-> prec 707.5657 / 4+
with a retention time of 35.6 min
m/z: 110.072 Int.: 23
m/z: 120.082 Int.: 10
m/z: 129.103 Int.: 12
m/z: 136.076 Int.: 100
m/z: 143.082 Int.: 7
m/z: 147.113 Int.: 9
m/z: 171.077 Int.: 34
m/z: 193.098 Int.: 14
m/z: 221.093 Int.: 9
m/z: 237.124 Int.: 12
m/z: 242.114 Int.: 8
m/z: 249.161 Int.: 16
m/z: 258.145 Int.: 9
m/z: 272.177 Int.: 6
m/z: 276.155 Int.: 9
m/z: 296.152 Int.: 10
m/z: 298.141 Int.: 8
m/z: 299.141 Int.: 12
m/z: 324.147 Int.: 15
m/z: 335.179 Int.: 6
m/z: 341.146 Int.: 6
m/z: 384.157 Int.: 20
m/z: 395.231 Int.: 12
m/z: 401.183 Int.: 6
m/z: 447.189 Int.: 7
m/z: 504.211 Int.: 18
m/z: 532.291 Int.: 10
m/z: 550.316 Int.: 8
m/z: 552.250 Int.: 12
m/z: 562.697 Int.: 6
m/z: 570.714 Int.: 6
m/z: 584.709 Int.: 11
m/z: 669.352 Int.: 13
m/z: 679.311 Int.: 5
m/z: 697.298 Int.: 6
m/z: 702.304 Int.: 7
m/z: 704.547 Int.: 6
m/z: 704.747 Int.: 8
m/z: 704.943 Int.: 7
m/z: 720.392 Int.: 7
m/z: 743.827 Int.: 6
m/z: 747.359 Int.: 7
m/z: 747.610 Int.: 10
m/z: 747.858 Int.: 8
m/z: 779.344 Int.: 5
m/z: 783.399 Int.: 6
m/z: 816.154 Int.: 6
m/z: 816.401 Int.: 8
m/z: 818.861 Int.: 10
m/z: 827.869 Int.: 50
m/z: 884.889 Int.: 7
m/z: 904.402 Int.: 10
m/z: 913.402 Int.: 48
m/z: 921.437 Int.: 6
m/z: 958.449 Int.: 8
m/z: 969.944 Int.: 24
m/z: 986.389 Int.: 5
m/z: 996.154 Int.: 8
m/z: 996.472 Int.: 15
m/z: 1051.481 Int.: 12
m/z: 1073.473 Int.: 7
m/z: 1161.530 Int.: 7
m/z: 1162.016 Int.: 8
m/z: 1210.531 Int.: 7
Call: (ac)-QATYGYYLGNPAEFHDSSDHHTFK (prob. 99%)
PTMs: acetylation on the N-terminus; Elemental formula: C128H171N33O41; Theoretical neutral mass: 2826.2310 Da; Precursor mass error: +0.9 ppm; Share of listed intensity explained: 65%; Protein: Reticulocalbin-1 (RCN1, Q15293); Position in protein: 142-165; Organism: Homo sapiens; Precursor neutral mass: 2826.234 Da
Peak identities:
m/z: 110.072 Int.: 23 (imm. H)
m/z: 120.082 Int.: 10 (imm. F)
m/z: 129.103 Int.: 12 (y1-H2O)
m/z: 136.076 Int.: 100 (imm. Y)
m/z: 143.082 Int.: 7 (a1)
m/z: 147.113 Int.: 9 (y1)
m/z: 171.077 Int.: 34 (b1)
m/z: 193.098 Int.: 14 (internal YG-CO)
m/z: 221.093 Int.: 9 (internal YG)
m/z: 237.124 Int.: 12 (?)
m/z: 242.114 Int.: 8 (b2)
m/z: 249.161 Int.: 16 (?)
m/z: 258.145 Int.: 9 (?)
m/z: 272.177 Int.: 6 (?)
m/z: 276.155 Int.: 9 (?)
m/z: 296.152 Int.: 10 (?)
m/z: 298.141 Int.: 8 (internal PAE)
m/z: 299.141 Int.: 12 (?)
m/z: 324.147 Int.: 15 (?)
m/z: 335.179 Int.: 6 (y5++)
m/z: 341.146 Int.: 6 (?)
m/z: 384.157 Int.: 20 (internal YGY)
m/z: 395.231 Int.: 12 (y3)
m/z: 401.183 Int.: 6 (?)
m/z: 447.189 Int.: 7 (?)
m/z: 504.211 Int.: 18 (?)
m/z: 532.291 Int.: 10 (y4)
m/z: 550.316 Int.: 8 (?)
m/z: 552.250 Int.: 12 (y14+++)
m/z: 562.697 Int.: 6 (?)
m/z: 570.714 Int.: 6 (?)
m/z: 584.709 Int.: 11 (?)
m/z: 669.352 Int.: 13 (y5)
m/z: 679.311 Int.: 5 (y11++)
m/z: 697.298 Int.: 6 (internal PAEFHD)
m/z: 702.304 Int.: 7 (?)
m/z: 704.547 Int.: 6 (?)
m/z: 704.747 Int.: 8 (?)
m/z: 704.943 Int.: 7 (?)
m/z: 720.392 Int.: 7 (?)
m/z: 743.827 Int.: 6 (y12++)
m/z: 747.359 Int.: 7 (?)
m/z: 747.610 Int.: 10 (?)
m/z: 747.858 Int.: 8 (?)
m/z: 779.344 Int.: 5 (y13++)
m/z: 783.399 Int.: 6 (?)
m/z: 816.154 Int.: 6 (?)
m/z: 816.401 Int.: 8 (?)
m/z: 818.861 Int.: 10 (y14-H2O++)
m/z: 827.869 Int.: 50 (y14++)
m/z: 884.889 Int.: 7 (y15++)
m/z: 904.402 Int.: 10 (y16-H2O++)
m/z: 913.402 Int.: 48 (y16++)
m/z: 921.437 Int.: 6 (?)
m/z: 958.449 Int.: 8 (y8)
m/z: 969.944 Int.: 24 (y17++)
m/z: 986.389 Int.: 5 (?)
m/z: 996.154 Int.: 8 (?)
m/z: 996.472 Int.: 15 (?)
m/z: 1051.481 Int.: 12 (y18++)
m/z: 1073.473 Int.: 7 (y9)
m/z: 1161.530 Int.: 7 (y20++)
m/z: 1162.016 Int.: 8 (?)
m/z: 1210.531 Int.: 7 (y10)

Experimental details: The material is from Homo sapiens. Enzymatic digestion was performed using trypsin. Method used for fragmentation: HCD.